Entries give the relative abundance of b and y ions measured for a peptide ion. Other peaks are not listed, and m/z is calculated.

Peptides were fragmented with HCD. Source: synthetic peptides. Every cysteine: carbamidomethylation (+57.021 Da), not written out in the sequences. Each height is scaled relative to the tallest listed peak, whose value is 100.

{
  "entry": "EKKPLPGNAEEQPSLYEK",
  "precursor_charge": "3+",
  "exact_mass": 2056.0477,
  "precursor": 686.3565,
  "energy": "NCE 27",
  "mz": [147.113,258.145,368.697,386.240,439.219,468.269,497.248,532.790,552.303,596.377,597.312,639.335,661.341,731.346,736.388,809.925,836.415,864.446,900.462,993.489,1064.573,1122.531,1193.568],
  "rel_int": [18,5,22,25,10,13,5,18,8,12,20,7,33,28,100,9,6,17,10,29,7,17,7],
  "ion": ["y1","b2","y6 2+","b3","y3","b9 2+","y8 2+","b10 2+","y4","b5","b11 2+","y5","b12 2+","y13 2+","y6","b15 2+","y15 2+","y7","y16 2+","y8","b10","y9","y10"]
}

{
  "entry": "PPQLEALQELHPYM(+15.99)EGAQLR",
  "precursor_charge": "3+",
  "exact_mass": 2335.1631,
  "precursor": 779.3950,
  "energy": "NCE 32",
  "mz": [175.119,195.113,288.203,323.171,416.262,436.255,492.234,540.761,544.320,565.298,609.290,628.835,636.335,665.832,673.363,677.362,730.354,749.419,758.893,794.383,820.398,850.925,877.478,886.443,925.443,950.965,960.962,983.461,1006.520,1007.507,1071.536,1080.514,1081.533,1119.604,1120.062,1217.573,1256.663],
  "rel_int": [30,10,3,19,4,14,3,61,21,23,19,44,17,13,17,4,6,27,4,8,14,11,19,16,5,15,3,12,48,49,7,100,43,52,6,12,14],
  "ion": ["y1","b2","y2","b3","y3","b4","y8 2+","y9 2+","y5","b5","y10 2+","b11 2+","b6","y11 2+","y6","b12 2+","y12 2+","b7","b13 2+","y13 2+","y7","y14 2+","b8","y15 2+","b16 2+","y16 2+","b17 2+","y8","b9","y17 2+","y18 2+","y9","b19 2+","b10","y19 2+","y10","b11"]
}

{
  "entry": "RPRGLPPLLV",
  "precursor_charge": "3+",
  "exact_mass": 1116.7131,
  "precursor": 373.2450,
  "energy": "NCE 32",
  "mz": [118.086,205.635,231.170,234.146,254.161,290.688,339.214,387.740,410.262,444.282,467.284,500.824,580.368,677.421,774.473,887.557],
  "rel_int": [26,1,8,3,1,56,51,100,1,55,1,5,3,1,3,7],
  "ion": ["y1","b3 2+","y2","b4 2+","b2","b5 2+","b6 2+","b7 2+","b3","b8 2+","b4","b9 2+","b5","b6","b7","b8"]
}

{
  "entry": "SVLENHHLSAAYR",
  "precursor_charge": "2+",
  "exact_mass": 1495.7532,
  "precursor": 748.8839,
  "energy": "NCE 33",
  "mz": [175.119,187.108,300.192,338.182,409.219,429.234,477.749,480.257,534.770,543.277,544.778,567.289,580.296,599.292,655.834,661.828,680.373,705.368,817.432,930.479,954.490,1017.511,1068.533,1088.548,1159.585,1197.576,1310.660,1322.649],
  "rel_int": [20,32,16,7,19,7,23,14,20,3,2,48,3,16,56,1,67,6,100,9,31,2,25,2,4,19,10,2],
  "ion": ["y1","b2","b3","y2","y3","b4","y8 2+","y4","y9 2+","b5","b10 2+","y5","b11 2+","y10 2+","y11 2+","b12 2+","y6","y12 2+","y7","b8","y8","b9","y9","b10","b11","y10","y11","b12"]
}

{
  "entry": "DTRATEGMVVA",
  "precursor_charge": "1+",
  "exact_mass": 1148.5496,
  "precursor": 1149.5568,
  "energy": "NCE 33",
  "mz": [373.183,674.310,862.372,1034.530,1060.509],
  "rel_int": [7,16,4,100,16],
  "ion": ["b3","b6","b8","y10","b10"]
}

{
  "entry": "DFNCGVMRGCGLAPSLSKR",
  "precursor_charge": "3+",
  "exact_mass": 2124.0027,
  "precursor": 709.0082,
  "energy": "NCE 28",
  "mz": [175.119,263.103,344.211,377.146,379.730,590.362,651.359,687.415,716.879,758.452,766.413,794.924,874.939,931.961],
  "rel_int": [83,23,46,16,19,10,37,100,47,26,21,86,54,53],
  "ion": ["y1","b2","y6 2+","b3","y7 2+","y5","y12 2+","y6","y13 2+","y7","y14 2+","y15 2+","y16 2+","y17 2+"]
}

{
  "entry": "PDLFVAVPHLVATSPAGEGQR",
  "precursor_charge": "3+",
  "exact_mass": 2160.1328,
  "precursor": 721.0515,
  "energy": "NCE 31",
  "mz": [175.119,213.087,326.171,357.680,401.196,473.239,488.766,545.308,546.263,572.308,594.842,617.300,630.361,643.345,661.844,710.371,714.353,742.413,759.905,795.423,801.385,839.466,844.958,902.433,918.492,973.470,975.034,976.525,1032.547,1072.538,1185.622,1322.681,1419.734,1589.839],
  "rel_int": [5,100,63,10,2,25,30,14,11,12,1,4,1,16,13,70,50,12,8,10,27,4,16,40,13,64,8,6,6,66,36,7,41,1],
  "ion": ["y1","b2","b3","y7 2+","y8 2+","b4","b9 2+","b10 2+","y5","b5","b11 2+","y6","b12 2+","b6","y13 2+","y14 2+","y7","b7","y15 2+","y16 2+","y8","b8","y17 2+","y9","y18 2+","y10","y19 2+","b9","y20 2+","y11","y12","y13","y14","y16"]
}

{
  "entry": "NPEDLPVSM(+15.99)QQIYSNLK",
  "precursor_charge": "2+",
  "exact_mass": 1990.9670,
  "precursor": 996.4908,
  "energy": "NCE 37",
  "mz": [147.113,212.103,260.197,341.146,374.240,456.173,461.272,569.257,624.335,666.309,712.366,737.419,765.378,852.410,865.478,993.536,1140.572,1227.604,1326.672,1423.725],
  "rel_int": [13,43,15,20,17,100,31,16,48,2,2,24,2,2,9,7,3,7,2,9],
  "ion": ["y1","b2","y2","b3","y3","b4","y4","b5","y5","b6","y12 2+","y6","b7","b8","y7","y8","y9","y10","y11","y12"]
}

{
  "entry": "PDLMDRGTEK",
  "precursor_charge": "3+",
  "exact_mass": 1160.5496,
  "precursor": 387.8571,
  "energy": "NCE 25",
  "mz": [147.113,213.087,276.155,295.666,326.171,353.180,364.673,393.184,418.700,434.225,443.708,475.242,508.229,532.756,572.238,590.326,705.353,785.361,836.393,886.409],
  "rel_int": [13,17,1,4,4,2,1,1,12,1,3,46,8,100,1,3,4,1,8,1],
  "ion": ["y1","b2","y2","y5 2+","b3","y6 2+","b6 2+","b7 2+","y7 2+","y4","b8 2+","y8 2+","b9 2+","y9 2+","b5","y5","y6","b7","y7","b8"]
}

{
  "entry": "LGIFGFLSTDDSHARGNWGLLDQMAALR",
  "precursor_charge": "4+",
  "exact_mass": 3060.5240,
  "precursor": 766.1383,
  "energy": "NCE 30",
  "mz": [171.113,175.119,281.163,284.197,288.203,359.240,430.277,431.265,488.287,544.300,561.318,635.355,689.376,694.361,743.027,772.038,800.922,804.403,809.733,836.441,837.915,858.755,877.763,878.092,904.970,917.487,926.785,948.487,987.977,1006.000,1016.487,1030.571,1063.513,1073.029,1087.593,1114.037,1157.553,1187.085,1214.095,1273.672,1287.630,1316.140,1316.634,1444.737],
  "rel_int": [23,18,1,39,4,12,33,9,6,4,32,4,48,2,7,20,7,60,23,17,4,10,32,37,11,31,32,25,6,24,8,6,26,4,12,44,100,3,29,4,3,10,11,3],
  "ion": ["b2","y1","y5 2+","b3","y2","y3","y4","b4","b5","y10 2+","y5","b6","y6","y12 2+","y20 3+","y21 3+","y14 2+","y7","y22 3+","y15 2+","b16 2+","y23 3+","y24 3+","b24 3+","y16 2+","y8","y25 3+","y17 2+","b18 2+","y18 2+","b19 2+","y9","y19 2+","b20 2+","y10","y20 2+","y21 2+","b22 2+","y22 2+","y11","y23 2+","y24 2+","b24 2+","y13"]
}